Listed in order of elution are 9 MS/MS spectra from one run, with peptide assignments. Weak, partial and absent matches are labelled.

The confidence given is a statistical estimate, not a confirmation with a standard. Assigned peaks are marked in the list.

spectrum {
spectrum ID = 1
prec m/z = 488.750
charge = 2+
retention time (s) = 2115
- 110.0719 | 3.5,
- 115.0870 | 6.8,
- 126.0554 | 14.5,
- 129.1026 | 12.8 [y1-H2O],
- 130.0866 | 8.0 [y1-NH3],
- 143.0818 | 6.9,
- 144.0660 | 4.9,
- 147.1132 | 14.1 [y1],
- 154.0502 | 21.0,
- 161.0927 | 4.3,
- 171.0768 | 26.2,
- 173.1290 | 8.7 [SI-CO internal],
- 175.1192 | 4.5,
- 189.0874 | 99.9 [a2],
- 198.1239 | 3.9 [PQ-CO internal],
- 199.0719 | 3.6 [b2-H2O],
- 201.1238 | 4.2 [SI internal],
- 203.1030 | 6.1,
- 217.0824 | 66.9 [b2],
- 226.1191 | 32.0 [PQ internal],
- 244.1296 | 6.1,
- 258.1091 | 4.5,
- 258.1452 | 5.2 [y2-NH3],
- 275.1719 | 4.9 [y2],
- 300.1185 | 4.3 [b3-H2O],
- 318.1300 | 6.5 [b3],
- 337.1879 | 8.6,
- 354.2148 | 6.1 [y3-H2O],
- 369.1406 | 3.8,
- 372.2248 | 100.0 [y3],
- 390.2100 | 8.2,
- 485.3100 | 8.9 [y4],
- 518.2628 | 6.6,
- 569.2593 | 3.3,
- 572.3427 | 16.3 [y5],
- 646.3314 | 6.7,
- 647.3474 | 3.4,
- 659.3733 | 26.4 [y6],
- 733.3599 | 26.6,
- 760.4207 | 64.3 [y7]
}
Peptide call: SQ[+0.9840]TSSIPQK
Est. probability: 0.95
Next best: SETSSLPQK - 0.05
The evidence is split between these peptides.
Explained intensity: 74%

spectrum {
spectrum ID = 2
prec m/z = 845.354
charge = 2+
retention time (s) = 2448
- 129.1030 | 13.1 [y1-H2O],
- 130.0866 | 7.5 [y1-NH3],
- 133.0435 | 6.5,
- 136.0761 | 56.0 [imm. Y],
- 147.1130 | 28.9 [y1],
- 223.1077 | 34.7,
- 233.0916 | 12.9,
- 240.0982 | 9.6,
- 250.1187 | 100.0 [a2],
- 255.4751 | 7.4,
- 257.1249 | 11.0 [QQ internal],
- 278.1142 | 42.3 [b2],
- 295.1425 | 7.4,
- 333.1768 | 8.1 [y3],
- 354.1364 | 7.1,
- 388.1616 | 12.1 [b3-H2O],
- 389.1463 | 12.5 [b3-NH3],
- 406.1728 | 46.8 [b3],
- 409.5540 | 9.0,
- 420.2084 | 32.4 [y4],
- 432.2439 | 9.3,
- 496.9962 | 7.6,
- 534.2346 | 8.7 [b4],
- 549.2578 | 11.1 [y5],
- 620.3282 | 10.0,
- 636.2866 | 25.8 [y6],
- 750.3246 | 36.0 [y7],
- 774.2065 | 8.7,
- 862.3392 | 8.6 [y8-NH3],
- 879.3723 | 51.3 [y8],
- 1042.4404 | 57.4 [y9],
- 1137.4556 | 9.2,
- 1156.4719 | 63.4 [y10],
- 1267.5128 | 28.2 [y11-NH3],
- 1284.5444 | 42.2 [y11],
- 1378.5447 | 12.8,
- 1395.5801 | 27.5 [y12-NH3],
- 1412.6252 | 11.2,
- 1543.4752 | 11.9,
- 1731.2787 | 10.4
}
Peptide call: NYQQNYQ[+0.9840]NSESGEK
Est. probability: 0.90
Next best: NYQQNYQN[+0.9840]SESGEK - 0.05
Too few site-determining ions to place the modification firmly.
Explained intensity: 80%

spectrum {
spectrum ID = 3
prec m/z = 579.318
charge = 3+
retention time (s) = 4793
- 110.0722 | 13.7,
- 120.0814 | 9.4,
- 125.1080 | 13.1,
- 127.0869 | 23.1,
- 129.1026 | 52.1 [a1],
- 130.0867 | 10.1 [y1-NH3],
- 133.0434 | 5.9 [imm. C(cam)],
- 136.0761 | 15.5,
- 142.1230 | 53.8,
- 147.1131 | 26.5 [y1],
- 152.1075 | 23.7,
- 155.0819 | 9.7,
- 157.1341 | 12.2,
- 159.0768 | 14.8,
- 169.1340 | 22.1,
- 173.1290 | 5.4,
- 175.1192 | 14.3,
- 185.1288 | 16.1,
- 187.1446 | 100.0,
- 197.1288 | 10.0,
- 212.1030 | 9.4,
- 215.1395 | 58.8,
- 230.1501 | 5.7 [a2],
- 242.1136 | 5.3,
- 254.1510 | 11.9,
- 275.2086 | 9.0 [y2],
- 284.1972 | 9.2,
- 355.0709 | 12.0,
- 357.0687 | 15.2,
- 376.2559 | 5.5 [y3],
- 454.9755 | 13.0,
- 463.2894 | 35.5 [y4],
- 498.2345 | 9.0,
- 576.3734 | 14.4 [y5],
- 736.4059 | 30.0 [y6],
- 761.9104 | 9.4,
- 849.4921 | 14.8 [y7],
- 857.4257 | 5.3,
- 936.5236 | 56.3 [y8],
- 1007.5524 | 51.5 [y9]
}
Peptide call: [+43.0058]-LTGTANKASLC[+57.0215]ISTKK
Est. probability: 0.95
Next best: LTGTANK[+43.0058]ASLC[+57.0215]ISTKK - 0.05
Too few site-determining ions to place the modification firmly.
Explained intensity: 38%

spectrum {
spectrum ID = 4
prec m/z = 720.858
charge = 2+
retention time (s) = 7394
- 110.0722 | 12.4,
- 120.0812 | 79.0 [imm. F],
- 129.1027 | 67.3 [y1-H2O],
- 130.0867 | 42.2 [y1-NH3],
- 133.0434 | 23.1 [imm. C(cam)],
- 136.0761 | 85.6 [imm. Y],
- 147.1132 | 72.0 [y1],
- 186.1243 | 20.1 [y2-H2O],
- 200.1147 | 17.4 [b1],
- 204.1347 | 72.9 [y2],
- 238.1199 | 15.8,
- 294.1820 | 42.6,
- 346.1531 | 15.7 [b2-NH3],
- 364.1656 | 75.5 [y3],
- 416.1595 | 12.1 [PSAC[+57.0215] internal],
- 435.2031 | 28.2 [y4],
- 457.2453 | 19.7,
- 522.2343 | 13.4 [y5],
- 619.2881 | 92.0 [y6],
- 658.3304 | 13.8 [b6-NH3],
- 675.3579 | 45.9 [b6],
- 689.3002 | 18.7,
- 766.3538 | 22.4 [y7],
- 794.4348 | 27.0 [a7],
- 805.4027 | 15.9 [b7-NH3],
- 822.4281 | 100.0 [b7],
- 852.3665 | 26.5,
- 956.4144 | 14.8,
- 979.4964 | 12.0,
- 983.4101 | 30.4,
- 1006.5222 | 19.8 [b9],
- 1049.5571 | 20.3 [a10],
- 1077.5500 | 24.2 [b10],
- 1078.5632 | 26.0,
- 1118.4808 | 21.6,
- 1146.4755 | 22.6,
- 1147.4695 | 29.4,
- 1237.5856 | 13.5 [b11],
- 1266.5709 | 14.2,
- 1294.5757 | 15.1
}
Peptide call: [+43.0058]-RYVAAAFPSAC[+57.0215]GK
Est. probability: 0.99
Next best: -
Explained intensity: 76%

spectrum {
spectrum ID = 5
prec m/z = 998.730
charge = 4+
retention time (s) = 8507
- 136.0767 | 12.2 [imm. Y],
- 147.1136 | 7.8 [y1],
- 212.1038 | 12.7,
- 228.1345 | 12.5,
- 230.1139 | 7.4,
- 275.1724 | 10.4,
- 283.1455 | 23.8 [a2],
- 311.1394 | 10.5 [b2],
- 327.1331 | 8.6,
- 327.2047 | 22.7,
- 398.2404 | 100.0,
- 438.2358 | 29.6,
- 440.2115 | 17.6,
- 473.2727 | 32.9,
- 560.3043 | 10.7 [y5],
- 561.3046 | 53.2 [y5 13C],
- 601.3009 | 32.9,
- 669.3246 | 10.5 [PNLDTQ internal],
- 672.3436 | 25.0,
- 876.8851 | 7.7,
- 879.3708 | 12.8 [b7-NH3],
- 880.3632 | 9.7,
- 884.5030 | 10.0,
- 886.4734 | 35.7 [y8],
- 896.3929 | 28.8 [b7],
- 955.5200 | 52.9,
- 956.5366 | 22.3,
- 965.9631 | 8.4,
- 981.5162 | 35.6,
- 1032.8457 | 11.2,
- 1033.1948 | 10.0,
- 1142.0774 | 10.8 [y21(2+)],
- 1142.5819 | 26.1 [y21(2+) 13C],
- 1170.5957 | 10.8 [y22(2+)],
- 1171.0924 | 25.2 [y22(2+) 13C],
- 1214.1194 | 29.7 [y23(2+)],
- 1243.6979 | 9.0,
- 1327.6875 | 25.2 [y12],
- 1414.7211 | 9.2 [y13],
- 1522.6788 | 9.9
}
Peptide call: FYSQQNQPNLDTQSGPESLLNSQSPESKPQTPSQTK at M+1
Est. probability: 0.40
Next best: FYSQQNQPN[+0.9840]LDTQSGPESLLNSQSPESKPQTPSQTK - 0.25; FYSQQNQPNLDTQ[+0.9840]SGPESLLNSQSPESKPQTPSQTK - 0.15

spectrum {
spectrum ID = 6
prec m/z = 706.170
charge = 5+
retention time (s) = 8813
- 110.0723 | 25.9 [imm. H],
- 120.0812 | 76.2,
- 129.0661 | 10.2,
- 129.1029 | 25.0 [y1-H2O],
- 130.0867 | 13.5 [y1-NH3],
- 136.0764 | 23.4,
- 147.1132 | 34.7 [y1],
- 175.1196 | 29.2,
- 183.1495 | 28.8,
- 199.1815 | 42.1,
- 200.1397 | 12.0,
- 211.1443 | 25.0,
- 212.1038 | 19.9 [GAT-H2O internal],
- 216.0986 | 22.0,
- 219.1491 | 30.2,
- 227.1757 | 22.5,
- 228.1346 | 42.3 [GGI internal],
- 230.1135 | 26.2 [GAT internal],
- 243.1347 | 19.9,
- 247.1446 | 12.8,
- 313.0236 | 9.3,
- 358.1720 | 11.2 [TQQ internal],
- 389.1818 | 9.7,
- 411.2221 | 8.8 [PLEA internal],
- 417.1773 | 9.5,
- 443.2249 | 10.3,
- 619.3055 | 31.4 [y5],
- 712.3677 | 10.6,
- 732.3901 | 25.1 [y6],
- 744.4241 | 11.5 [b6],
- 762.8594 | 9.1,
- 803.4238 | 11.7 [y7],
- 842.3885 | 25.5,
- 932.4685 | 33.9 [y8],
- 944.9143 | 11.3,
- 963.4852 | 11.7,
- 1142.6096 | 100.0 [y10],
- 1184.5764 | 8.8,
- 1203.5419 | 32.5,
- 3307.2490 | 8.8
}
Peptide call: LRHTHVQDGEAGGITQQIGATNVPLEAINEQTK at M+1
Est. probability: 0.60
Next best: -

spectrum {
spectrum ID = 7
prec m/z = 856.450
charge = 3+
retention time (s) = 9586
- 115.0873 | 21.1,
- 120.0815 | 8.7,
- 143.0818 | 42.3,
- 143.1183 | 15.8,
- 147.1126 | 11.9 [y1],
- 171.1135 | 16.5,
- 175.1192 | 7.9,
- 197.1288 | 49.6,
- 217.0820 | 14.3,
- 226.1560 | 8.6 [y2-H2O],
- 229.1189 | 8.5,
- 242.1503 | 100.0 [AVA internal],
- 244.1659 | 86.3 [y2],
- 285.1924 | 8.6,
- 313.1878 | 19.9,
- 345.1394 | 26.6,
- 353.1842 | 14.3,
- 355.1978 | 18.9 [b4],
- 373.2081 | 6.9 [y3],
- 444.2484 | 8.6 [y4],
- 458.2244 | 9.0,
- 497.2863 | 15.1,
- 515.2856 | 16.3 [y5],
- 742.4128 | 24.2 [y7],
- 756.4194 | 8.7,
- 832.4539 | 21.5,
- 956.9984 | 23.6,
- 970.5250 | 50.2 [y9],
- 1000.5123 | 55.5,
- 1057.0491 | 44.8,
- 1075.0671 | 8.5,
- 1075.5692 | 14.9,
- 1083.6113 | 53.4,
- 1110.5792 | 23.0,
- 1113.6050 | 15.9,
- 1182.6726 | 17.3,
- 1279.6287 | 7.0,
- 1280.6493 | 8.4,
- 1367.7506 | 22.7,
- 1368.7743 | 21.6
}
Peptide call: [+42.0106]-AAVAGEDGRMIASQVVDINLAAEPK
Est. probability: 0.90
Next best: -
Explained intensity: 35%

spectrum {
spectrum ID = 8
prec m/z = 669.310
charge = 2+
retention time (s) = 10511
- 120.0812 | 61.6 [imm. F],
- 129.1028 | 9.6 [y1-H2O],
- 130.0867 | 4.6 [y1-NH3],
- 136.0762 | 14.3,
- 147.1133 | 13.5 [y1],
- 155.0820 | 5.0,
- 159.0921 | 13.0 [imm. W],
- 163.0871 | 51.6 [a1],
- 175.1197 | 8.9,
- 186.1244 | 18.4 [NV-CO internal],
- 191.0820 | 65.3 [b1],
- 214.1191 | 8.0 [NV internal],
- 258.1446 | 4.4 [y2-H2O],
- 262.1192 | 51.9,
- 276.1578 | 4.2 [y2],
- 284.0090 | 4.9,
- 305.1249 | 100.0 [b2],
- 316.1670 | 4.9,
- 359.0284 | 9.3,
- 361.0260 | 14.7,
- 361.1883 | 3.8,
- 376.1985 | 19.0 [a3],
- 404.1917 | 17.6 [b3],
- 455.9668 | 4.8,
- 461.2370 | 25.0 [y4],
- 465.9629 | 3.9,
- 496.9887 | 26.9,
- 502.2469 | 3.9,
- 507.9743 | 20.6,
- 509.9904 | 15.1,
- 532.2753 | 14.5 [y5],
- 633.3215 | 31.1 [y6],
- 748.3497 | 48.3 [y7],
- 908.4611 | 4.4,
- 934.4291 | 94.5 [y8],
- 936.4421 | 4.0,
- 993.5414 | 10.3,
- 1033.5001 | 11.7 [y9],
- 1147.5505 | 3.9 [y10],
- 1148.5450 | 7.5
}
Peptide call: [+43.0058]-FNVWDTAGQEK
Est. probability: 0.99
Next best: -
Explained intensity: 74%

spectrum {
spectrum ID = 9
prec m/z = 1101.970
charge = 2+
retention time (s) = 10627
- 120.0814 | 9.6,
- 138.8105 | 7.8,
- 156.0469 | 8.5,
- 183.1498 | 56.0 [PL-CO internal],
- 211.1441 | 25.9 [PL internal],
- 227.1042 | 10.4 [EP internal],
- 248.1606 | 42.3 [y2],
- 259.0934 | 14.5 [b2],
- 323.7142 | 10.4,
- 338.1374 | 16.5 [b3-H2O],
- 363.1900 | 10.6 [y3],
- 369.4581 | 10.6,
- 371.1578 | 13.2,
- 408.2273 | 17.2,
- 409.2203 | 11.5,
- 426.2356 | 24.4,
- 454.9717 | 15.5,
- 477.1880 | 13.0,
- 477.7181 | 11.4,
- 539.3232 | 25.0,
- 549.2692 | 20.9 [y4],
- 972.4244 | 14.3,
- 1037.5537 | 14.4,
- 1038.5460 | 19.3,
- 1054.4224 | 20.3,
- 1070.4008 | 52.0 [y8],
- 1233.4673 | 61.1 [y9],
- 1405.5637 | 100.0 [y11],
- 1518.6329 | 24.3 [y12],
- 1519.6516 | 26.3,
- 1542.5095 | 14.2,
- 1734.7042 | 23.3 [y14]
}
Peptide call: EEPLSQ[+0.9840]ITAYC[+57.0215]NSC[+57.0215]WDTK
Est. probability: 0.98
Next best: -
Explained intensity: 61%

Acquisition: Biological source: Homo sapiens. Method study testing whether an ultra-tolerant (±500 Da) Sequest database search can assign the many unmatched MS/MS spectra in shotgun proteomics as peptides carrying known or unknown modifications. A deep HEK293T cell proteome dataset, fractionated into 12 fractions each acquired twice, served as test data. Sample conditions: strain: HEK293T; material: cells; method: Q Exactive, data-dependent MS/MS. Cleavage enzyme: trypsin. Acquired with HCD fragmentation.